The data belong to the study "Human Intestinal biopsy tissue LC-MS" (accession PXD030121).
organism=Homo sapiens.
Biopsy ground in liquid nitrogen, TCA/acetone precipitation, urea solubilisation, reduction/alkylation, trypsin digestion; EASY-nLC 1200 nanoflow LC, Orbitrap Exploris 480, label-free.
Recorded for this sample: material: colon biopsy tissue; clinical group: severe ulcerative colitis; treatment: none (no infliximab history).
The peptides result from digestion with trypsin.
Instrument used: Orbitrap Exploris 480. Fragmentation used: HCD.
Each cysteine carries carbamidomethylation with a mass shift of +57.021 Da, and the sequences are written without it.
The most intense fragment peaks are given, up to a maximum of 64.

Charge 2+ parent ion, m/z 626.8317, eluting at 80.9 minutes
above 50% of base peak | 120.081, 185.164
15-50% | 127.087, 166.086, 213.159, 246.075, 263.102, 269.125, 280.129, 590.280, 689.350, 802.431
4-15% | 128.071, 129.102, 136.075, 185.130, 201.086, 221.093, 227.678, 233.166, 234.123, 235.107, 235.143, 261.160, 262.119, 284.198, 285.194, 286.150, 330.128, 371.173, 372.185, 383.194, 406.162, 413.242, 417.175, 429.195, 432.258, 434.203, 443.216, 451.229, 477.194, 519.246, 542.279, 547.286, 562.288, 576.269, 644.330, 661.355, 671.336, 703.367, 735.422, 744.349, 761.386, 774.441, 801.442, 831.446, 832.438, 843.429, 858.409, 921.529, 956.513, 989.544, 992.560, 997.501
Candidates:
1) IVAEEFLK(carb)NF: highly likely
Chemical formula: C59H89N13O17; Bond coverage: 8 of 9
Labelled peaks: 120.08 imm(F) | 185.16 a2 | 689.35 b6 | 213.16 b2 | 166.09 y1 | 280.13 y2 | 802.43 b7 | 263.10 y2-NH3 | 542.28 b5 | 477.19 int(AEEF) | 330.13 int(AEE) | 233.17 int(FL-CO) | 451.23 y3 | 434.20 y3-NH3 | 284.20 b3 | 261.16 int(FL) | 201.09 int(AE) | 285.19 int(LK(carb)) | 661.36 a6 | 406.16 int(EEF) | 956.51 b8-NH3 | 774.44 a7 | 519.25 int(EEFL) | 262.12 y2-H2O | 413.24 b4 | 286.15 int(K(carb)N) | 429.20 int(VAEE) | 547.29 y4-NH3 | 432.26 int(FLK(carb)) | 671.34 b6-H2O